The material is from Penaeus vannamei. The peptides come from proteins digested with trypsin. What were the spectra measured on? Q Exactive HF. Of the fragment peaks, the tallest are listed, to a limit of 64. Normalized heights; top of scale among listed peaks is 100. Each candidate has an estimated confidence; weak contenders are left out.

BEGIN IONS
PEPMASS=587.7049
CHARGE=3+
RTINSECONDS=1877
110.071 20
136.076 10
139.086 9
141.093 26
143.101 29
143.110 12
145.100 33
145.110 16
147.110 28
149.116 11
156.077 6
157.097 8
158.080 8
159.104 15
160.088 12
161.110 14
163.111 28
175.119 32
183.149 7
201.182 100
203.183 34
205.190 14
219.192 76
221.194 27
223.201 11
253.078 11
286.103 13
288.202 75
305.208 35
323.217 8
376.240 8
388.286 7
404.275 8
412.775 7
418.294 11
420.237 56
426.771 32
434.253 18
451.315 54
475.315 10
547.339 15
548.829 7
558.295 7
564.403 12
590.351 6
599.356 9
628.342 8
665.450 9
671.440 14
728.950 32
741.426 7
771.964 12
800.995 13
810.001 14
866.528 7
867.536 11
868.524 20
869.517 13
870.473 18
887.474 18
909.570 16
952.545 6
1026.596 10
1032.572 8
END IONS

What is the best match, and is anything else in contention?
[iTRAQ8plex]-DK[iTRAQ8plex]PFTIK[iTRAQ8plex] (secure)

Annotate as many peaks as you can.
ion	m/z
b1	420.237
y1	451.315
b2^2+	426.771
y5	909.570
y6^2+	671.440
y2	564.403
y3	665.450
b5^2+	599.356
b4^2+	548.829
b5-H2O^2+	590.351

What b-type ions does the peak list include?
b1, b2, b4 and b5.

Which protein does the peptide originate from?
Rho GDP-dissociation inhibitor 3 (C7M84_014845, A0A3R7NUJ0), residues 103 to 109 (not unique: other genes encoding it, 1).

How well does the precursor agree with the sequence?
With a calculated m/z of 587.7061, the error comes to -2.0 ppm.